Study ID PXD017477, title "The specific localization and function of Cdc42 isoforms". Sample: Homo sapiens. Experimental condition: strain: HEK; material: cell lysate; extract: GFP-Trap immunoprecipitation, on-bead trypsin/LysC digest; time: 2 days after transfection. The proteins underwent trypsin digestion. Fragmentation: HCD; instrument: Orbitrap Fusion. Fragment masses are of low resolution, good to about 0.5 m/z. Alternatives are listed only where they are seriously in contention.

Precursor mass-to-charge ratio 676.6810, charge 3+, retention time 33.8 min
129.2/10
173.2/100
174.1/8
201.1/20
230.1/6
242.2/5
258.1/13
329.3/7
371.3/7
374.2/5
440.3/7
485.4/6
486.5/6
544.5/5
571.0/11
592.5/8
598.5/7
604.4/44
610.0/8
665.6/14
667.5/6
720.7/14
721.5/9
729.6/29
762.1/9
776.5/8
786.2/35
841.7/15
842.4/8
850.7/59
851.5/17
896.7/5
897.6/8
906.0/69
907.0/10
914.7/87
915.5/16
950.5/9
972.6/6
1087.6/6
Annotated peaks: none
Best candidate: unknown